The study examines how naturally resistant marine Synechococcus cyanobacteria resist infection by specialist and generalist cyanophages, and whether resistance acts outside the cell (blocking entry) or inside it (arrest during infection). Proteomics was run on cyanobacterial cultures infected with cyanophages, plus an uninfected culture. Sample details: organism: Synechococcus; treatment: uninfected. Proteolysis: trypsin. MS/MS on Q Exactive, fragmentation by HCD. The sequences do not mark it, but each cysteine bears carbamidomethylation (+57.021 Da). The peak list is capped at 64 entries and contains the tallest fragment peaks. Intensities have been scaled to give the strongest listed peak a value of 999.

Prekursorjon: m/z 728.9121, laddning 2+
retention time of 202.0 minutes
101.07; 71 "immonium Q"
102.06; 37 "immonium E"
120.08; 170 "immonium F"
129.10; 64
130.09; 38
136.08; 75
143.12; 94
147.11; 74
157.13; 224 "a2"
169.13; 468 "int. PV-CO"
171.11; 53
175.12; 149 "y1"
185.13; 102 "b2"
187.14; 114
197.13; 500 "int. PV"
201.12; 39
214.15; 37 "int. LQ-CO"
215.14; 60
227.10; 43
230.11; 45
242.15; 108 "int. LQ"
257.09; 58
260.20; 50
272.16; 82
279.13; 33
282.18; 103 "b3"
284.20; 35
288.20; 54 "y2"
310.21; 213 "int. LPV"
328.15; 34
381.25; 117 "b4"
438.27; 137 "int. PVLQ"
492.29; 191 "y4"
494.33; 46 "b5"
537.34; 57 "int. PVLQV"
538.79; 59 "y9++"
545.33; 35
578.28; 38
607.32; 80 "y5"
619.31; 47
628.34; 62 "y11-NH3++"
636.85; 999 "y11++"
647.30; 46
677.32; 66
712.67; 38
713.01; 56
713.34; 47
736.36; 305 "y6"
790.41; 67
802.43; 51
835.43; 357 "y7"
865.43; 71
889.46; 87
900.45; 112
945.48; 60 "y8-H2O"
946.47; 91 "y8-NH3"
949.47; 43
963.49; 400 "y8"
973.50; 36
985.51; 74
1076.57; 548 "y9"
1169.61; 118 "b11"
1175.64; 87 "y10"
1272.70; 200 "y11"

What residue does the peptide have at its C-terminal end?
Arginine, written R.

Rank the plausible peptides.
{"ALPVLQVEDGFLR": 0.99}

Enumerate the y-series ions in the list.
y1, y2, y4, y5, y6, y7, y8, y9, y10 and y11.

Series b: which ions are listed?
b2, b3, b4, b5 and b11.

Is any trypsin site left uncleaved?
Missed cleavages: none.

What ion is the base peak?
The peak at m/z 636.85 is y11++: the last 11 residues (PVLQVEDGFLR), charge 2+.